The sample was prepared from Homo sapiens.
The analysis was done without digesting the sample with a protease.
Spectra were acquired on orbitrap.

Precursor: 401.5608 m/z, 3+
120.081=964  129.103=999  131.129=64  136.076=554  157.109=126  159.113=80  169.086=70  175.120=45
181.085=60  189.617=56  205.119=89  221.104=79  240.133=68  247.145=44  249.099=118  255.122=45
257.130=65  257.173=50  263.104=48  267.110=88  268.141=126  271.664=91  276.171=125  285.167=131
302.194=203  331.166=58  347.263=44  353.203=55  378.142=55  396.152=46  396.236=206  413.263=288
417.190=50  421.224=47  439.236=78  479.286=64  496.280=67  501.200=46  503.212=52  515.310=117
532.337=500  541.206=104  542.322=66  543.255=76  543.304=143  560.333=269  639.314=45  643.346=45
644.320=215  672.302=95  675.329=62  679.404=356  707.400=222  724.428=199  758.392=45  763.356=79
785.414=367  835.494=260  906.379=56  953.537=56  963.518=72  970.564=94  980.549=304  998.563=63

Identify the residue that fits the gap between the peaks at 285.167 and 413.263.
They sit 128.096 apart, and that matches lysine (K) (residue mass 128.095).

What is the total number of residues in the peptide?
9 residues long.

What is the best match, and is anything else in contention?
RQKFFKYSV (almost certain, 99%)

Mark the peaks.
mz,ion
120.08,imm(F)
136.08,imm(Y)
532.34,a4
679.40,a5
980.55,b7-H2O
413.26,b3
560.33,b4
835.49,b6
707.40,b5
396.24,b3-NH3
543.30,b8++
285.17,b2
268.14,b2-NH3
276.17,int. KF
970.56,a7
271.66,b4-H2O++
205.12,y2
439.24,int. FKY
240.13,y4-NH3++
496.28,y4
542.32,b4-H2O
998.56,b7
257.17,a2
643.35,y5